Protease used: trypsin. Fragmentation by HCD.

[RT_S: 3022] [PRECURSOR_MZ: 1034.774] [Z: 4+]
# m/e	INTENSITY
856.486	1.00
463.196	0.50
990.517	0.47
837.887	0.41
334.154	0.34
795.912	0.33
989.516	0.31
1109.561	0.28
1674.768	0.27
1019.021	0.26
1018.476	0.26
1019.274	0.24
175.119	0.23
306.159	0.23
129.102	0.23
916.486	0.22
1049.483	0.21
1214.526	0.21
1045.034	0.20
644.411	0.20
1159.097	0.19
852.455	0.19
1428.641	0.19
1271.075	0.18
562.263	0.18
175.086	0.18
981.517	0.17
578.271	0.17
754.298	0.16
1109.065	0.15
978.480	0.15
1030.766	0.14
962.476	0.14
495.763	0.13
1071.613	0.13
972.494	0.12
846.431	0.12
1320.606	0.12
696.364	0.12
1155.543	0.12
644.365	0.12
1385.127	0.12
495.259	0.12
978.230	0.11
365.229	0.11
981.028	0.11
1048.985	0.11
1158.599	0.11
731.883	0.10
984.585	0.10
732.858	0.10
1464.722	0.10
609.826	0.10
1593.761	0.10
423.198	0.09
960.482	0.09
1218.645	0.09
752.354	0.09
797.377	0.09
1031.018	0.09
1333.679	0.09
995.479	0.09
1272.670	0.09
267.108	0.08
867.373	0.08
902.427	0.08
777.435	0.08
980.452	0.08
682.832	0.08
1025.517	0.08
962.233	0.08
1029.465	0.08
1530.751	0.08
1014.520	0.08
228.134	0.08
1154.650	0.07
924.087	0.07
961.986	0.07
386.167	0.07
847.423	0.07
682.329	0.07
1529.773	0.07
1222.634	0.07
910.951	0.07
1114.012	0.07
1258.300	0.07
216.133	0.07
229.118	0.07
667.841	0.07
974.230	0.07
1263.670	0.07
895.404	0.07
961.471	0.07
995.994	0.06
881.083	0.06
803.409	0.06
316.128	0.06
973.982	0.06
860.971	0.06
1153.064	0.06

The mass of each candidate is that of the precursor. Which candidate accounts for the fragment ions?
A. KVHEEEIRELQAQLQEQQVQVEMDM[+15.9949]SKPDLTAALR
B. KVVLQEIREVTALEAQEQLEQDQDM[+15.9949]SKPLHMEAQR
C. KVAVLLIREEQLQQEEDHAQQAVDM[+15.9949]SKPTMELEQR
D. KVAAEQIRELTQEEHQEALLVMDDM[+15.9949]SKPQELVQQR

KVHEEEIRELQAQLQEQQVQVEMDM[+15.9949]SKPDLTAALR, choice A. b and y ions with a match: 27 for A, 2 for B, 1 for C and 2 for D.

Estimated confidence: high, 98%
Fragment assignments: y1 at 175.119 | b3 at 365.229 | int. QEQ at 386.167 | y11 2+ at 609.826 | y6 at 644.411 | b11 2+ at 696.364 | b12 2+ at 731.883 | y13 2+ at 732.858 | b6 at 752.354 | b13 2+ at 795.912 | y14 2+ at 797.377 | b7-H2O at 847.423 | b14 2+ at 852.455 | y8 at 856.486 | y16-NH3 2+ at 902.427 | y16 2+ at 910.951 | b15 2+ at 916.486 | y17 2+ at 960.482 | b16-NH3 2+ at 972.494 | y9 at 984.585 | b17 2+ at 1045.034 | y10 at 1071.613 | b18 2+ at 1109.065 | b18 2+ isotope at 1109.561 | y20 2+ at 1153.064 | y11-CH4SO at 1154.650 | b19 2+ at 1158.599 | b19 2+ isotope at 1159.097 | y11 at 1218.645 | b20 2+ at 1222.634 | b10 at 1263.670 | y12 at 1333.679 | y13 at 1464.722 | y14 at 1593.761